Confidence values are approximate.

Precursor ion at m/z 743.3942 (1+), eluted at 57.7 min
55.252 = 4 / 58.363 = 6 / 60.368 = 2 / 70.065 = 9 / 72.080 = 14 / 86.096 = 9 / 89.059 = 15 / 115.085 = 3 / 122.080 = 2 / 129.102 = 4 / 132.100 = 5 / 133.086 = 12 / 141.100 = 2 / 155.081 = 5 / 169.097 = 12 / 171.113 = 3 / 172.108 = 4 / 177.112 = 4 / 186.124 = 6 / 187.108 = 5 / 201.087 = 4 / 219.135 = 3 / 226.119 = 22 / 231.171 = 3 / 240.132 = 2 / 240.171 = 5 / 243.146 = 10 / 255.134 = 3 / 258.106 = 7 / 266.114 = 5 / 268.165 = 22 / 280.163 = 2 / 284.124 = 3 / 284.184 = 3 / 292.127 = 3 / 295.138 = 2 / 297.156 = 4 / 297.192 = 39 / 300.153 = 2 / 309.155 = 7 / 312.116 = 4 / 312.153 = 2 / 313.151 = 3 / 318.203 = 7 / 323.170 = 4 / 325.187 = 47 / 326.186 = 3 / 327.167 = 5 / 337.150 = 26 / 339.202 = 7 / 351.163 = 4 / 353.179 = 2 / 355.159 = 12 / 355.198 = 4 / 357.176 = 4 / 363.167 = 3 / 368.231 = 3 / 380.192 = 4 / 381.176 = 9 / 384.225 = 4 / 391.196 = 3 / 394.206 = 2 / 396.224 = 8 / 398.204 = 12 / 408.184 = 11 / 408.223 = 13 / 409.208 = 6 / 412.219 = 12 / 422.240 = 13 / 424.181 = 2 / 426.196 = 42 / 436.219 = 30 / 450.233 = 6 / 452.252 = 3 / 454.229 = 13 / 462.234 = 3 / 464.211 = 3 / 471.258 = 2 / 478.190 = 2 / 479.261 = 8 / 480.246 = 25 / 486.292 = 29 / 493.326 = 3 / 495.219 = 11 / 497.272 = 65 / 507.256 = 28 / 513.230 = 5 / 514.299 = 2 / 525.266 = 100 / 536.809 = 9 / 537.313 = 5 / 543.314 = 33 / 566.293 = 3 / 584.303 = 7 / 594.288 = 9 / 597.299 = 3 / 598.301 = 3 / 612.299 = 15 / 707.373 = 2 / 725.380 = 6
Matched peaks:
imm(P) 70.065
imm(V) 72.080
imm(L/I) 86.096
y_1 132.100
b_2 201.087
y_2 219.135
int GPA 226.119
b_3 258.106
int EGP-18 266.114
int PAV 268.165
int EGP 284.124
y_3 318.203
int GPAV 325.187
a_4 327.167
b_4-18 337.150
b_4 355.159
int PAVS 355.198
a_5 398.204
b_5-18 408.184
b_5 426.196
y_5 486.292
a_6 497.272
b_6-18 507.256
b_6 525.266
y_6 543.314
a_7 584.303
b_7-18 594.288
b_7 612.299
p-18 725.380
Rank 1: AEGPAVSL
Posterior probability: 98%
Runners-up: none found
Modified residues: none
Formula: C32H54N8O12
Precursor mass error: +1.1 ppm
Explained intensity: 57%
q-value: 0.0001
Observed mass: 742.387 Da
Residues whose order the peaks leave open: A1-E2

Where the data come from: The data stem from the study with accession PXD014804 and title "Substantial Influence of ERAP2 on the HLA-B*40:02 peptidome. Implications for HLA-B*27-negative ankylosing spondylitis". Material from Homo sapiens was analysed. Sample details: strain: HMy2.C1R transfected with HLA-B*40:02; material: B lymphoblastoid cells; extract: HLA class I-bound peptides (W6/32 immunoaffinity, acid elution). No protease step here; the peptides were measured undigested. Which instrument and fragmentation? Q Exactive and HCD.